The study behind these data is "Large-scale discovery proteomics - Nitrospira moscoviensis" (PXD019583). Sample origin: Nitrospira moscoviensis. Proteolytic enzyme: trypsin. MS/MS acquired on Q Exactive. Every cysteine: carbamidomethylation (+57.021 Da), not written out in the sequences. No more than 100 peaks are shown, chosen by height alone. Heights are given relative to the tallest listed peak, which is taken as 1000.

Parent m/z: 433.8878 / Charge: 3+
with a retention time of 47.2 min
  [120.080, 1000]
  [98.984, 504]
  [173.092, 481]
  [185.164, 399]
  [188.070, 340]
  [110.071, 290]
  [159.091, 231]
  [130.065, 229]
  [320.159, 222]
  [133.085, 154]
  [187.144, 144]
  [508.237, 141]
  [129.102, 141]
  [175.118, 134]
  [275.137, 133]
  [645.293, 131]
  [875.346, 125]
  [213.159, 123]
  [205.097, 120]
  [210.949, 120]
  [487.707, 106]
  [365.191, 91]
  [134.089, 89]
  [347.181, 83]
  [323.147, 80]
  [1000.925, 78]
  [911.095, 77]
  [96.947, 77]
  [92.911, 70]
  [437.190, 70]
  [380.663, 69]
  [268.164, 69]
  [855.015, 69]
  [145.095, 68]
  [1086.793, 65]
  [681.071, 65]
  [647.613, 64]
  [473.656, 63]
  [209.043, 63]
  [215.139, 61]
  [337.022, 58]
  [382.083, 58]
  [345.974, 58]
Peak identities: [(175.118, "y1 +R"), (508.237, "y4 +AMM"), (645.293, "y5 +H"), (323.147, "y5++"), (380.663, "y6++ +D"), (875.346, "y7 +D"), (487.707, "y8++ +V"), (213.159, "b2 +VL"), (185.164, "a2"), (110.071, "imm(H)")]
Interpretation: VLLVDDHAMMR
Match probability: 99%
Runners-up: none
Modified residues: none; Chemical formula: C55H94N16O16S2; Theoretical neutral mass: 1298.6475 Da; Precursor error: -4.6 ppm; Intensity explained: 23%; Source protein: Oxygen sensor histidine kinase NreB (NITMOv2_2523, A0A0K2GDB4); Protein positions: 1472-1482; Organism: Nitrospira moscoviensis; Measured neutral mass: 1298.642 Da